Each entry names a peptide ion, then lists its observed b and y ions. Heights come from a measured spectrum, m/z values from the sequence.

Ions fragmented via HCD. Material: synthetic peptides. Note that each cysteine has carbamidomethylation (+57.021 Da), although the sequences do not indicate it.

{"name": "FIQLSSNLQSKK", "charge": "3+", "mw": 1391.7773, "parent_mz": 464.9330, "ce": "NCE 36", "mass_to_charge": [147.11,261.16,275.21,359.22,362.24,389.22,402.73,446.25,490.30,502.30,603.38,717.43,804.46,891.49,1004.57], "relInt": [38,27,22,3,58,29,11,20,31,2,35,29,36,100,25], "ann": ["y(1)","b(2)","y(2)","y(6)++","y(3)","b(3)","y(7)++","y(8)++","y(4)","b(4)","y(5)","y(6)","y(7)","y(8)","y(9)"]}

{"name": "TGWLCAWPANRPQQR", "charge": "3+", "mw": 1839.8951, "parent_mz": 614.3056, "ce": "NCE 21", "mass_to_charge": [159.08,345.16,435.24,458.24,483.77,528.29,576.80,612.32,618.27,689.31,692.34,748.88,841.92,870.43,875.39,1043.48], "relInt": [3,32,1,13,22,1,23,35,4,4,100,81,10,5,3,1], "ann": ["b(2)","b(3)","y(7)++","b(4)","y(8)++","y(4)","y(9)++","y(10)++","b(5)","b(6)","y(11)++","y(12)++","y(13)++","y(14)++","b(7)","b(9)"]}

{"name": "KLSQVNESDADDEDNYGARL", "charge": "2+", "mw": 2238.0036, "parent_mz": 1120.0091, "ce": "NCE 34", "mass_to_charge": [242.19,288.20,329.22,359.24,416.26,457.28,556.35,579.32,670.39,693.37,799.43,808.39,886.46,937.44,1001.49,1052.46,1054.46,1055.96,1072.53,1167.49,1187.55,1238.53,1302.58,1353.56,1440.59,1569.63,1683.67], "relInt": [22,12,17,9,38,13,32,24,11,100,13,24,4,51,14,44,8,2,3,19,6,44,5,14,19,4,2], "ann": ["b(2)","y(2)","b(3)","y(3)","y(4)","b(4)","b(5)","y(5)","b(6)","y(6)","b(7)","y(7)","b(8)","y(8)","b(9)","y(9)","b(19)++","y(19)++","b(10)","y(10)","b(11)","y(11)","b(12)","y(12)","y(13)","y(14)","y(15)"]}

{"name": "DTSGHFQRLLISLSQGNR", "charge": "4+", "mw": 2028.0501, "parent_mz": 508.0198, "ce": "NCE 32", "mass_to_charge": [175.12,217.08,237.62,281.14,289.16,337.68,346.18,385.87,452.57,462.27,465.21,474.24,494.28,498.19,519.28,521.76,556.98,561.27,578.30,580.97,605.00,634.84,645.26,674.36,678.36,734.90,761.39,766.44,778.41,1042.51,1155.59], "relInt": [21,10,6,10,5,1,100,1,1,1,21,68,2,5,5,41,3,77,72,1,6,45,2,5,79,5,6,2,4,2,2], "ann": ["y(1)","b(2)","y(4)++","y(5)++","y(2)","y(6)++","y(3)","b(10)+++","b(12)+++","y(12)+++","b(8)++","y(4)","y(9)++","b(5)","b(14)+++","b(9)++","y(14)+++","y(5)","b(10)++","b(16)+++","y(16)+++","b(11)++","b(6)","y(6)","b(12)++","b(13)++","y(7)","y(13)++","b(14)++","b(9)","b(10)"]}

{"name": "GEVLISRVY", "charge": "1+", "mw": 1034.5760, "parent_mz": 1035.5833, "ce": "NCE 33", "mass_to_charge": [286.14,399.22,512.31,524.28,755.44,849.52,854.51], "relInt": [93,88,29,14,98,100,38], "ann": ["b(3)","b(4)","b(5)","y(4)","b(7)","y(7)","b(8)"]}

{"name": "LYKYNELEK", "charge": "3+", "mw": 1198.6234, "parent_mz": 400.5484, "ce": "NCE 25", "mass_to_charge": [147.11,195.12,276.16,277.15,341.68,389.24,398.20,405.25,406.20,462.25,462.74,518.28,527.27,543.78,568.31,632.33,682.36,795.39,811.40,923.48,924.48], "relInt": [13,1,6,3,1,9,1,1,1,42,24,6,1,100,1,10,1,69,4,5,4], "ann": ["y(1)","y(3)++","y(2)","b(2)","b(5)++","y(3)","y(6)++","b(3)","b(6)++","y(7)++","b(7)++","y(4)","b(8)++","y(8)++","b(4)","y(5)","b(5)","y(6)","b(6)","y(7)","b(7)"]}

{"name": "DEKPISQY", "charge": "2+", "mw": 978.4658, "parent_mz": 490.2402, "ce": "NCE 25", "mass_to_charge": [182.08,245.08,292.16,310.14,335.67,373.17,397.17,399.70,470.22,583.31,607.31,670.34,735.40,798.40], "relInt": [100,33,1,11,7,9,13,9,3,72,21,39,42,69], "ann": ["y(1)","b(2)","b(5)++","y(2)","b(6)++","b(3)","y(3)","b(7)++","b(4)","b(5)","y(5)","b(6)","y(6)","b(7)"]}

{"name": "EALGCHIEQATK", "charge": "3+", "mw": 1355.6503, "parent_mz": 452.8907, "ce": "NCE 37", "mass_to_charge": [147.11,201.09,248.16,314.17,319.20,334.64,371.19,413.72,447.26,493.74,522.25,576.30,578.79,668.28,689.38,781.37,826.44,910.41,986.47,1043.49], "relInt": [67,16,65,1,34,2,13,100,26,24,67,71,13,7,72,1,44,2,1,4], "ann": ["y(1)","b(2)","y(2)","b(3)","y(3)","b(6)++","b(4)","y(7)++","y(4)","y(8)++","y(9)++","y(5)","y(10)++","b(6)","y(6)","b(7)","y(7)","b(8)","y(8)","y(9)"]}

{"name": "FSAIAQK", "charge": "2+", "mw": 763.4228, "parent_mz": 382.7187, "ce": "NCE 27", "mass_to_charge": [147.11,230.15,235.11,265.67,275.17,306.14,309.18,346.21,419.23,459.29,490.27,530.33,617.36], "relInt": [8,1,20,1,14,4,1,36,1,24,1,77,100], "ann": ["y(1)","y(4)++","b(2)","y(5)++","y(2)","b(3)","y(6)++","y(3)","b(4)","y(4)","b(5)","y(5)","y(6)"]}

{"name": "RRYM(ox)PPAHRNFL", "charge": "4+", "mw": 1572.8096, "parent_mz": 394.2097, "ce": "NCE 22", "mass_to_charge": [132.10,279.17,312.16,342.51,343.69,360.68,432.56,444.73,476.26,481.58,549.31,686.37], "relInt": [23,6,13,12,23,10,50,59,28,100,29,18], "ann": ["y(1)","y(2)","b(4)++","b(8)+++","y(5)++","b(5)++","b(10)+++","b(7)++","y(8)++","b(11)+++","y(4)","y(5)"]}

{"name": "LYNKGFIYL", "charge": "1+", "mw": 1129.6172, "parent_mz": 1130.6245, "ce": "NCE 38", "mass_to_charge": [277.15,391.20,519.29,576.31,723.38], "relInt": [100,58,33,78,36], "ann": ["b(2)","b(3)","b(4)","b(5)","b(6)"]}

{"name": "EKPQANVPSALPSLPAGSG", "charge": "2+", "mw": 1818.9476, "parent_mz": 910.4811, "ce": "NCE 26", "mass_to_charge": [388.18,501.27,511.77,685.35,716.89,767.40,798.44,1022.53,1053.56,1135.61,1319.70,1432.78,1562.82], "relInt": [100,6,4,51,5,15,4,8,18,43,8,55,5], "ann": ["y(5)","y(6)","b(10)++","y(8)","b(14)++","b(7)","y(9)","b(10)","y(12)","b(11)","b(13)","b(14)","y(17)"]}

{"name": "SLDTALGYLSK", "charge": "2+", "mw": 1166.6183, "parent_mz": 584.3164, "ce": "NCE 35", "mass_to_charge": [147.11,201.12,234.14,316.15,347.23,417.20,488.24,510.29,567.31,680.40,751.43,852.48,967.51], "relInt": [76,100,44,35,36,8,13,17,61,47,39,32,81], "ann": ["y(1)","b(2)","y(2)","b(3)","y(3)","b(4)","b(5)","y(4)","y(5)","y(6)","y(7)","y(8)","y(9)"]}